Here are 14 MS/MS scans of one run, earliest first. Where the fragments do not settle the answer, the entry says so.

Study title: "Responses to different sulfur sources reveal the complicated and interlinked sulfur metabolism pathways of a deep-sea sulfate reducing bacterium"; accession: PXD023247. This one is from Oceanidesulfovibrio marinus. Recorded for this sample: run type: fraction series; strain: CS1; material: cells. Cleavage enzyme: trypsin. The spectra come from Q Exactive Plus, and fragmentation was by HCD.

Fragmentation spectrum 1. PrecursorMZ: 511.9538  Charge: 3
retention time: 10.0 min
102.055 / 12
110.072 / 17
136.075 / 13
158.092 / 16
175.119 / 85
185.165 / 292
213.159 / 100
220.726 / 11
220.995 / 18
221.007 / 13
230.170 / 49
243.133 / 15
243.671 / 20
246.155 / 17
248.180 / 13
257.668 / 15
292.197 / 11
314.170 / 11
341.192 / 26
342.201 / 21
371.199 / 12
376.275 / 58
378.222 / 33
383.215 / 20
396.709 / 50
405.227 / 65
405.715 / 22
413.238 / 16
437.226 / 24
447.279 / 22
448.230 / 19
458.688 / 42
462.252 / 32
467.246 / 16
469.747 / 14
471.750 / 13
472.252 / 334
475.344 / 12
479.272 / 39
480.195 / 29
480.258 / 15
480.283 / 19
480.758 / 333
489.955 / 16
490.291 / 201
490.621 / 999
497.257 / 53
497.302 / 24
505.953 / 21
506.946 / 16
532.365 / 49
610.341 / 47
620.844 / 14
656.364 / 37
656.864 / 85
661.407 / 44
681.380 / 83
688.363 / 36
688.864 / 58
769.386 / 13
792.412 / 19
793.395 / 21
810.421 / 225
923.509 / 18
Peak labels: p-CH4SO+++ 490.621; y1+ 376.275; y3+ 532.365; whole tag 230.170; y4+ 661.407; b2-NH3+ 497.302; b5++ 437.226; p-H2O+++ 505.953; b2++ 257.668; imm. E 102.055; y2+ 475.344; b4-NH3++ 371.199
Candidate: (+229.16)-QRPM(+15.99)DEGVK(+229.16) (prob. 75%)

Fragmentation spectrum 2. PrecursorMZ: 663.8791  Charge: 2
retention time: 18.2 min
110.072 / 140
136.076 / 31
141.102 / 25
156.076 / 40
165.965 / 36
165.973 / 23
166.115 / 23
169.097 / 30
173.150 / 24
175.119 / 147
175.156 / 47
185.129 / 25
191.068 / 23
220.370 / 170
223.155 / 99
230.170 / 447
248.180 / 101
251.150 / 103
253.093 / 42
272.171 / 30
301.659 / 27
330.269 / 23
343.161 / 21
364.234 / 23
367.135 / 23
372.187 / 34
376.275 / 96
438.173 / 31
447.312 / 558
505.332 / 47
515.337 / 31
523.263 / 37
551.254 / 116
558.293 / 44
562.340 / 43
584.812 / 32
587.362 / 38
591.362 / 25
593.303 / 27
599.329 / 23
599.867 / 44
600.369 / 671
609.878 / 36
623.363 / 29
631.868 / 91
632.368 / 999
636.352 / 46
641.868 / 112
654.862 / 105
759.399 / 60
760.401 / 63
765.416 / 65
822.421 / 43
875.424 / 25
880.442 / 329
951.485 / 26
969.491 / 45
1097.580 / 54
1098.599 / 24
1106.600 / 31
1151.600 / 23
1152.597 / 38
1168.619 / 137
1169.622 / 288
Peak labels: y2+ 447.312; whole tag 230.170; b5+ 880.442; y1+ 376.275; b4+ 765.416; b2+ 505.332; y6+ 969.491; y3+ 562.340; y5+ 822.421; b6+ 951.485; a1+ 330.269
Candidate: K(+229.16)FMEDAK(+229.16) (prob. 45%)

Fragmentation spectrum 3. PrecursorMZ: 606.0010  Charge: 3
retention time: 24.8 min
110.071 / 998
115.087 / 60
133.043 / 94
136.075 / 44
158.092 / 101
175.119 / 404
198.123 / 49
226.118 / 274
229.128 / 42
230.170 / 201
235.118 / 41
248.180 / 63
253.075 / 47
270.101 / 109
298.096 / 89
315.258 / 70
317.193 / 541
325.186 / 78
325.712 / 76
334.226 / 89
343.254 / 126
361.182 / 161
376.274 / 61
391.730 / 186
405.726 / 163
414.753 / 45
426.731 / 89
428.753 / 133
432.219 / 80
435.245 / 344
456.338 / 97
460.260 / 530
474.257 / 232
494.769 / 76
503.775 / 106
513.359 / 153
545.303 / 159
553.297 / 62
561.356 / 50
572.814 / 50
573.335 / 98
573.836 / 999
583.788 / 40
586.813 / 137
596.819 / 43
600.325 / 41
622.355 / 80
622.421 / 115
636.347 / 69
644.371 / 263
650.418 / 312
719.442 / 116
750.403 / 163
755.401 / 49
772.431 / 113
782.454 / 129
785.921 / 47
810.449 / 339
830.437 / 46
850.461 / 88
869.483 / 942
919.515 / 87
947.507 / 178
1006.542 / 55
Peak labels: imm. H 110.071; y8+ 869.483; y3+ 317.193; y1+ 175.119; y8++ 435.245; b5+ 810.449; b4+ 650.418; internal PQ 226.118; y6+ 644.371; b6++ 474.257; whole tag 230.170; b6+ 947.507; b5++ 405.726; b11++ 750.403; y5+ 545.303; b3+ 513.359; b8++ 586.813; a5+ 782.454; b1+ 343.254; a4+ 622.421; y7+ 772.431; internal HC(+57.02)-CO 270.101; y9++ 503.775; y1-NH3+ 158.092; b2+ 456.338; imm. C(cam) 133.043; internal HC(+57.02) 298.096; y8-NH3++ 426.731; a6+ 919.515; y4+ 432.219; internal PQV 325.186; y9-H2O++ 494.769; b4++ 325.712; a1+ 315.258; b9++ 636.347; internal PQVLD 553.297; y9+ 1006.542; y7-NH3+ 755.401; internal PQ-CO 198.123; b12++ 785.921; y2-NH3+ 229.128; p-NH3+++ 600.325; internal HP 235.118; y10++ 583.788
Candidate: (+229.16)-LLGHC(+57.02)HPQVLDAAR (prob. 99%)

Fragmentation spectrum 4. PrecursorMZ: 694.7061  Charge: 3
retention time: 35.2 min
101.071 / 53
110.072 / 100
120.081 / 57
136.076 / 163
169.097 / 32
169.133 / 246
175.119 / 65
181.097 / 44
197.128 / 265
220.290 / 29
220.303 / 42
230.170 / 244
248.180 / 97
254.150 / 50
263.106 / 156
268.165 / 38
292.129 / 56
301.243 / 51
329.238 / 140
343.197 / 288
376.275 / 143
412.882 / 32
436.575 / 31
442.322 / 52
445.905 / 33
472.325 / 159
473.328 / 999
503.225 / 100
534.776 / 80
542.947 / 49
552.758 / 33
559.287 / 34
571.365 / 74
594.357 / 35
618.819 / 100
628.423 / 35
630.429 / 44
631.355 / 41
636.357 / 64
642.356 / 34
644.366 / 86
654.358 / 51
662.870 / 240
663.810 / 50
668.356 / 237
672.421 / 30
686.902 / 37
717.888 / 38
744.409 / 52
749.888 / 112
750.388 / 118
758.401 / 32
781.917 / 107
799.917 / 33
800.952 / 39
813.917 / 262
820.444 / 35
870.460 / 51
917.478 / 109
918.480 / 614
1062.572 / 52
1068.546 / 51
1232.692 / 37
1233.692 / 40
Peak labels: y4+ 343.197; b12++ 813.917; whole tag 230.170; b10++ 668.356; imm. Y 136.076; b11++ M+1 750.388; b11++ 749.888; b9++ 618.819; imm. H 110.072; b7++ 534.776; imm. Q 101.071; b7+ 1068.546; b13++ 870.460; internal PVG 254.150; internal VPA 268.165; internal PAVYQ 559.287
Candidate: (+229.16)-M(+15.99)RPDSHVPAVYQLPVGA (prob. 80%)

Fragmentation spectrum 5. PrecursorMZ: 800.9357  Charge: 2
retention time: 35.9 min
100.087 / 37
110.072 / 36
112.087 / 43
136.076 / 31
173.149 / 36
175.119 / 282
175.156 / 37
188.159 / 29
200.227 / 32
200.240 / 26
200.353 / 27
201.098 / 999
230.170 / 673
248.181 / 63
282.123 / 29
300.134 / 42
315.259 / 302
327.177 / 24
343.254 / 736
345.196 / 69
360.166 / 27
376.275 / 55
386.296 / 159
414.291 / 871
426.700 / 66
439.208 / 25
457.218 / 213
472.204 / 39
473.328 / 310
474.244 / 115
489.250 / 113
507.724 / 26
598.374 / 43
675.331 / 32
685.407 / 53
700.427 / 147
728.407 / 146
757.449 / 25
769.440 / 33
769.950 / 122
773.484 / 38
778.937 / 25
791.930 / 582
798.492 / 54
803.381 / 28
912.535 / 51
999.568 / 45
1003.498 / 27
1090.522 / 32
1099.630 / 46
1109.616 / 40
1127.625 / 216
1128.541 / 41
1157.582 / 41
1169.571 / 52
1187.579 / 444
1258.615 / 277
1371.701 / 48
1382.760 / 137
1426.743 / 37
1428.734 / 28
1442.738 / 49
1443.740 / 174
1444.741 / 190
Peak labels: b2+ 414.291; b1+ 343.254; whole tag 230.170; p-H2O++ 791.930; y10+ 1187.579; a1+ 315.259; y1+ 175.119; y11+ 1258.615; b9+ 1127.625; y3-NH3+ 457.218; a2+ 386.296; y3+ 474.244; b6+ 798.492; b5+ 685.407; y10-H2O+ 1169.571; b7+ 912.535; a9+ 1099.630; b8+ 999.568; imm. R-NH3 112.087; b4+ 598.374; internal PW(+15.99) 300.134; b9-H2O+ 1109.616; b11+ 1426.743; y9+ 1090.522; y6+ 803.381; y8+ 1003.498; y2-NH3+ 360.166
Candidate: (+229.16)-LAPSSLNSQPW(+15.99)R (prob. 75%)

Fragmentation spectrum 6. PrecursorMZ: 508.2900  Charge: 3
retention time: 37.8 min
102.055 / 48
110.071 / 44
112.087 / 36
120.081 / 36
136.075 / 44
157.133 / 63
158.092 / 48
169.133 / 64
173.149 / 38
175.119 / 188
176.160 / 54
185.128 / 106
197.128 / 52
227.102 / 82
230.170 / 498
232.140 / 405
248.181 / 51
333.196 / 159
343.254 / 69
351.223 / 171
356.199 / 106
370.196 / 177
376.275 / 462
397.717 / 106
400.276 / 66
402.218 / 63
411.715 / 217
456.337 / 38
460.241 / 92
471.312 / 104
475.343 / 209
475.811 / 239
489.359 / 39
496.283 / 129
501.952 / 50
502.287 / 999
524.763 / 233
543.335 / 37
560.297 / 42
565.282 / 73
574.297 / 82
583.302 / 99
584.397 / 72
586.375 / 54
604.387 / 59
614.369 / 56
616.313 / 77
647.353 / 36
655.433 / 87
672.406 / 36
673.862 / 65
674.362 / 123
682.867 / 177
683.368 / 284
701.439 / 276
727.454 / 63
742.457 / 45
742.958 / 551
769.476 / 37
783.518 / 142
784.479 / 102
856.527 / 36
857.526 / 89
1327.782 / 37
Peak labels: p-H2O+++ 502.287; whole tag 230.170; y1+ 376.275; y4+ 701.439; y2+ 475.343; y4++ 351.223; b3+ 471.312; b5+ 655.433; b4+ 584.397; b2+ 400.276; y3+ 604.387; y3-H2O+ 586.375; imm. E 102.055
Candidate: (+229.16)-GLALAEPEVK(+229.16) and a calcium ion in place of two protons (+37.947 Da), position not fixed by the fragments (prob. 90%)

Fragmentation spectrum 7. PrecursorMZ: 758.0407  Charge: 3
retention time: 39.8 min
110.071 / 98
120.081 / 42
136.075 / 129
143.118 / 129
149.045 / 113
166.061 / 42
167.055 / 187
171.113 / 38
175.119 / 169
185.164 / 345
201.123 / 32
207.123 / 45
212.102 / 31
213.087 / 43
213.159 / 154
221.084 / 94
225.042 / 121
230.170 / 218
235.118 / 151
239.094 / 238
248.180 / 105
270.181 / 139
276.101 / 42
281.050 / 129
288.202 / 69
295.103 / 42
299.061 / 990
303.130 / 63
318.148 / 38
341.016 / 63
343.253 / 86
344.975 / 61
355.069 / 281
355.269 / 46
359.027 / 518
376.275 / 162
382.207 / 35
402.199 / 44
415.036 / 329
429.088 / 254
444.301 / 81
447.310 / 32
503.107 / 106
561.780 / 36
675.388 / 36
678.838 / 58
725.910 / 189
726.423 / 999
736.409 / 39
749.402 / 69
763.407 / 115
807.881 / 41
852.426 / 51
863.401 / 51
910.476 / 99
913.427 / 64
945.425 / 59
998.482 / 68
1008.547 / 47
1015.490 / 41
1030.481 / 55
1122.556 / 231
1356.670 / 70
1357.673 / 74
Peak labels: a2+ 185.164; y10+ 1122.556; y1+ 175.119; b2+ 213.159; b3+ 270.181; y7+ 763.407; y8+ 910.476; imm. H 110.071; y12+ M+1 1357.673; y12+ 1356.670; y18-CH4SO++ 998.482; y16-CH4SO++ 913.427; y16++ 945.425; y12++ 678.838; y18++ 1030.481; y15-NH3++ 863.401; imm. F 120.081; y14++ 807.881; internal GIM(+15.99) 318.148; y10++ 561.780; y7++ 382.207
Candidate: VLGIM(+15.99)QEEPHPDFPGVSTFR (prob. 90%)

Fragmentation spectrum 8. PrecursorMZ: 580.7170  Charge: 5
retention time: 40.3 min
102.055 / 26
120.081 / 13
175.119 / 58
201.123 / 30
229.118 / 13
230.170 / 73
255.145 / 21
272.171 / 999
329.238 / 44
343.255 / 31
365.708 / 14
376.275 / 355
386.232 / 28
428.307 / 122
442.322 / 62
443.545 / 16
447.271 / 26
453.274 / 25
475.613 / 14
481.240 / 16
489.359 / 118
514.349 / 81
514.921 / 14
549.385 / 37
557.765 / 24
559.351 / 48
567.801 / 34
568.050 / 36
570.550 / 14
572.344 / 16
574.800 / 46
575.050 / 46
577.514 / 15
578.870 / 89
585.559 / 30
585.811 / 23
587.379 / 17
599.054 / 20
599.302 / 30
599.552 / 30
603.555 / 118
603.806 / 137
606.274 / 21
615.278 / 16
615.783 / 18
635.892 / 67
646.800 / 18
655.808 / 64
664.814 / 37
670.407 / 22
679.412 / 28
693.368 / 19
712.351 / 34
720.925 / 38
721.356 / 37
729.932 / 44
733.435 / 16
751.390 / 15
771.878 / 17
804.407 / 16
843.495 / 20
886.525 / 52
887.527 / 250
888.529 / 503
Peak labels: y1+ 376.275; y2+ 489.359; b6++ 578.870; b5++ 514.349; whole tag 230.170; b7++ 635.892; y11-H2O++ 655.808; b2+ 442.322; b9++ 729.932; b9-H2O++ 720.925; y11++ 664.814; y12++ 721.356; y12-H2O++ 712.351; b1+ 343.255; b8++ 679.412; imm. E 102.055; y9++ 557.765; b8-H2O++ 670.407; y10-H2O++ 606.274; y10++ M+1 615.783; y13++ 771.878; y10++ 615.278
Candidate: (+229.16)-IVIDK(+229.16)ENSTIVDGAGSAEDIK(+229.16) and a calcium ion in place of two protons (+37.947 Da), position not fixed by the fragments (prob. 90%)

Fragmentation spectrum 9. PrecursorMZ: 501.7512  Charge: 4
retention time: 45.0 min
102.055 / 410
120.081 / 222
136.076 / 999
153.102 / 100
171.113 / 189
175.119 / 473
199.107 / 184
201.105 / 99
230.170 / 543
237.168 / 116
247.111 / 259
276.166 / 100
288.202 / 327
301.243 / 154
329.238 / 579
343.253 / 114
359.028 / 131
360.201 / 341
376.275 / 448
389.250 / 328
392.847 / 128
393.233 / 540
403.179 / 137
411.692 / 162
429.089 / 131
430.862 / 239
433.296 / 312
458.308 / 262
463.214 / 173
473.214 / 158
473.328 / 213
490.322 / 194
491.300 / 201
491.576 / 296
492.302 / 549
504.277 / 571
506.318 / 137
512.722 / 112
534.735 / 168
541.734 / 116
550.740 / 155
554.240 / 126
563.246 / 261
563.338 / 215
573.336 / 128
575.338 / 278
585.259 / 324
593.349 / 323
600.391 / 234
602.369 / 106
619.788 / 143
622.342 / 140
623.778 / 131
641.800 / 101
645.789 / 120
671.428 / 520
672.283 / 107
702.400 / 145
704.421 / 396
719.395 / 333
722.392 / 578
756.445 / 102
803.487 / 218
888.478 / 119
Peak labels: imm. Y 136.076; b1+ 329.238; b4+ 722.392; y4+ 504.277; b2+ 492.302; whole tag 230.170; y1+ 175.119; imm. E 102.055; y3+ 389.250; y10++ 585.259; b3+ 593.349; b3-H2O+ 575.338; y9++ 534.735; a1+ 301.243; y11++ 641.800; y2+ 276.166
Candidate: (+229.16)-VYTELTSDNPIDLTR + a calcium ion in place of two protons (+37.947 Da) (site open) (prob. 90%)

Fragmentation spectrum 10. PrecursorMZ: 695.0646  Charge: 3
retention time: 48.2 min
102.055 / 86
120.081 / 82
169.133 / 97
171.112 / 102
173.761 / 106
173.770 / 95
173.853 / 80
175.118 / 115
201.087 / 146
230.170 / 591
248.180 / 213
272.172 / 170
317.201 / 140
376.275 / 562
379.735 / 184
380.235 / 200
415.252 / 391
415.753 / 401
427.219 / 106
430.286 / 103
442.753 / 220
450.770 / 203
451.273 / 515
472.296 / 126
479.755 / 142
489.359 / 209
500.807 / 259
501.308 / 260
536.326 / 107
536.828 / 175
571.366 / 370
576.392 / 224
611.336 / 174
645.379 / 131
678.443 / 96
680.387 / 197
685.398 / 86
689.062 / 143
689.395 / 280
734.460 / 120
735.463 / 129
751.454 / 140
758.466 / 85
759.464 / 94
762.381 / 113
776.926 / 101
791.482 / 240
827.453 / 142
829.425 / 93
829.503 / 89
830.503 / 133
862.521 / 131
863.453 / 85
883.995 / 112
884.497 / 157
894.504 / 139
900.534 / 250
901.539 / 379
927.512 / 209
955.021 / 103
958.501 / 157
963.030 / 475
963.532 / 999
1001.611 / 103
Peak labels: whole tag 230.170; y1+ 376.275; p-NH3+++ 689.395; b7+ 900.534; y6+ 791.482; y3+ 576.392; y2+ 489.359; y16++ M+1 884.497; p-H2O+++ 689.062; y15++ 827.453; b1+ 317.201; b4+ 645.379; y7+ 862.521; y5+ 734.460; y16++ 883.995; b2+ 430.286; y14++ 776.926; b6+ 829.503; b5+ 758.466
Candidate: (+229.16)-SLTNLAAVAEAGGTSLK(+229.16) with a sodium ion in place of a proton (+21.982 Da) (unlocalised) (prob. 90%)

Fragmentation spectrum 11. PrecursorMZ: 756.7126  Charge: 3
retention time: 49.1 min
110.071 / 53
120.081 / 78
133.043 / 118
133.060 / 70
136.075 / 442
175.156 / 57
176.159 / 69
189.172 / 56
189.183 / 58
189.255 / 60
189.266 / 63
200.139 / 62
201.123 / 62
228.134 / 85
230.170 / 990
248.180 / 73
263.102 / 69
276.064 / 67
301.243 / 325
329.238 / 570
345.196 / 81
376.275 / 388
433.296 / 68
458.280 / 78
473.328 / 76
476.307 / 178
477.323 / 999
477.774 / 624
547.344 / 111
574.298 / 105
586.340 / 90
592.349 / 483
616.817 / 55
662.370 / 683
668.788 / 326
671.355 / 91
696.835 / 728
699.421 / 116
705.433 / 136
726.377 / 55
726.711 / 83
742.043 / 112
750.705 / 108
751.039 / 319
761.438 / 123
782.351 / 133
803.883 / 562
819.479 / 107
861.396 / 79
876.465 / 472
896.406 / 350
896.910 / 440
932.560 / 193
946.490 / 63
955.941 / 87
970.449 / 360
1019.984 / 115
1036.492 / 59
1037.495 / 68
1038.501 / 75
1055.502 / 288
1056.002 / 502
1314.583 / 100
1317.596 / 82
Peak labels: y2+ 477.323; whole tag 230.170; y9++ 696.835; b4+ 662.370; b1+ 329.238; y11++ 803.883; y3+ 592.349; b6+ 876.465; imm. Y 136.075; y13++ 896.910; y1+ 376.275; y14++ 970.449; a1+ 301.243; p-NH3+++ 751.039; y6+ 932.560; b2+ 476.307; y4+ 705.433; b5+ 761.438; imm. C(cam) 133.043; b3+ 547.344; p-H2O+++ 750.705; y5+ 819.479; internal LN 228.134; y12++ 861.396; imm. F 120.081; b7+ M+2 1038.501; b7+ M+1 1037.495; internal DC(+57.02) 276.064; internal LN-CO 200.139; b7+ 1036.492; y8++ 616.817
Candidate: (+229.16)-VFADVDC(+57.02)YDLNIDTK(+229.16) plus a sodium ion in place of a proton (+21.982 Da), site not determined (prob. 90%)

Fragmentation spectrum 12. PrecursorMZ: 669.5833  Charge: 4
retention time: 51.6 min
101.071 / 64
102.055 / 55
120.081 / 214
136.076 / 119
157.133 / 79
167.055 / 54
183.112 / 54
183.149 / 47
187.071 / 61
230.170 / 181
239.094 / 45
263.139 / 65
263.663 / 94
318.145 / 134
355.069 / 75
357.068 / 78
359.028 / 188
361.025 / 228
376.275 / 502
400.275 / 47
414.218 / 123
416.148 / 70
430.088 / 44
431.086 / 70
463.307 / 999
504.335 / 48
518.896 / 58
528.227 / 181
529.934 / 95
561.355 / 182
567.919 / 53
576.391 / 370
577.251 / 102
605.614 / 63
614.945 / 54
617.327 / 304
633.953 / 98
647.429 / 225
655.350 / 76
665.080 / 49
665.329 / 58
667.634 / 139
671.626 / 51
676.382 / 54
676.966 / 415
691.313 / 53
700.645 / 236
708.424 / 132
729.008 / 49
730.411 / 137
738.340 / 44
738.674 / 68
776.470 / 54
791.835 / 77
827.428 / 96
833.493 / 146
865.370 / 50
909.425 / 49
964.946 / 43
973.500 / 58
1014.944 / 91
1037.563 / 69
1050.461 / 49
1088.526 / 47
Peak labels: y2+ 463.307; y1+ 376.275; y3+ 576.391; b4+ 617.327; y4+ 647.429; imm. F 120.081; whole tag 230.170; y6+ 833.493; b5+ 730.411; imm. Q 101.071; internal DA 187.071; b7+ 973.500; p-NH3++++ 665.329; imm. E 102.055; y5+ 776.470; y15++ 909.425; p-H2O++++ 665.080; b8+ 1088.526; b2+ 400.275; y16-NH3++ 964.946
Candidate: (+229.16)-GLC(+57.02)GLQDDAGQAEFLGEALSK(+229.16) with a calcium ion in place of two protons (+37.947 Da) (unlocalised) (prob. 90%)

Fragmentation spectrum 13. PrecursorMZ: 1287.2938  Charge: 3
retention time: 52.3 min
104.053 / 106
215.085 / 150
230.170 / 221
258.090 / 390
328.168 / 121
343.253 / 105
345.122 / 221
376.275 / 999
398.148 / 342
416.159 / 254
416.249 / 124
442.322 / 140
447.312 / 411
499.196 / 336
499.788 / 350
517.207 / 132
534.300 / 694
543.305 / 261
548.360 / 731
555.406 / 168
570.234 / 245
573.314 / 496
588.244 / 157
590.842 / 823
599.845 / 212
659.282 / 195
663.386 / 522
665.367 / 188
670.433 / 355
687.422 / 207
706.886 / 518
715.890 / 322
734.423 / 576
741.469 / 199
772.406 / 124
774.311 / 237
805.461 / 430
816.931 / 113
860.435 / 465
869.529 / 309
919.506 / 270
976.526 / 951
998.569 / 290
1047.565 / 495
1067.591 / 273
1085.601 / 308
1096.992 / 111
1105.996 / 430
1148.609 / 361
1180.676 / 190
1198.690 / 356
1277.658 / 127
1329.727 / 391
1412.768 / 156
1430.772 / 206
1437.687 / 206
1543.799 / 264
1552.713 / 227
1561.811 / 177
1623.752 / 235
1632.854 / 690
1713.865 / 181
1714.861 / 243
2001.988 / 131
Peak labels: y1+ 376.275; y8+ 976.526; y3+ 548.360; b13+ 1632.854; y5+ 734.423; y4+ 663.386; y9+ 1047.565; y6+ 805.461; y2+ 447.312; b10+ 1329.727; y10+ 1148.609; b9+ 1198.690; b4+ 670.433; b6+ 869.529; b8+ 1085.601; b7+ 998.569; b8-H2O+ 1067.591; y7+ 919.506; b12-H2O+ 1543.799; y14+ 1623.752; y13+ 1552.713; whole tag 230.170; internal AP(+15.99)C(+57.02) 345.122; y12+ 1437.687; b11+ 1430.772; b5+ 741.469; b9-H2O+ 1180.676; b12+ 1561.811; b3+ 555.406; b11-H2O+ 1412.768; b2+ 442.322; y11+ 1277.658; imm. M 104.053; b1+ 343.253
Candidate: (+229.16)-LVLDAQESLMTMAP(+15.99)C(+57.02)SATAADC(+57.02)ETAGNAADTAK(+229.16) with an M+1 precursor (prob. 85%)

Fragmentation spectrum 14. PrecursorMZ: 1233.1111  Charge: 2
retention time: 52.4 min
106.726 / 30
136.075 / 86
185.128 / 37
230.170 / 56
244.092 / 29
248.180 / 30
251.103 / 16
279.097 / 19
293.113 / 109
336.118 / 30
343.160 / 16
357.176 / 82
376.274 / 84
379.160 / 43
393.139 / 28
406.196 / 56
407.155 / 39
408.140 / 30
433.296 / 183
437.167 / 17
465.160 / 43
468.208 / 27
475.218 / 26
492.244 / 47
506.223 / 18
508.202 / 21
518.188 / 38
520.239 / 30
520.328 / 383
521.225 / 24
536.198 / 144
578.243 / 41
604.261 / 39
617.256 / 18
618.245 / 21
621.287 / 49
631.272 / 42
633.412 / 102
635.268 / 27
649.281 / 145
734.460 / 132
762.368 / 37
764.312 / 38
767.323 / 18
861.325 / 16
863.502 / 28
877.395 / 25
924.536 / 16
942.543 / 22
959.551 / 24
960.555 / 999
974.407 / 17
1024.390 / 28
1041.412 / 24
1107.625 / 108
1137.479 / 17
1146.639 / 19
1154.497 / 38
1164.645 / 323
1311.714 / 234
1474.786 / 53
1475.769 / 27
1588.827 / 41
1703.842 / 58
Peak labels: y7+ 960.555; y3+ 520.328; y9+ 1164.645; y10+ 1311.714; y2+ 433.296; b6+ 649.281; y5+ 734.460; internal YE 293.113; y8+ 1107.625; y4+ 633.412; imm. Y 136.075; y1+ 376.274; b4+ 357.176; y13+ 1703.842; whole tag 230.170; internal YEI 406.196; y11+ 1474.786; a6+ 621.287; a5+ 492.244; internal GDYE 465.160; b6-H2O+ 631.272; y12+ 1588.827; internal AGDY 407.155; b10+ 1154.497; b7+ 762.368; b2+ 185.128; b5+ 520.239; internal GDY 336.118; internal DYE 408.140; internal AGD 244.092; internal DNY 393.139; y6+ 863.502; internal FPET 475.218; b8+ 877.395; internal DYEI 521.225; y7-H2O+ 942.543; internal DY 279.097; y9-H2O+ 1146.639; internal IDNY 506.223; b10-NH3+ 1137.479; b9-NH3+ 974.407; internal IDN 343.160; internal DY-CO 251.103
Candidate: IAGDYEIDNYFGFPETISGK(+229.16) (prob. 99%)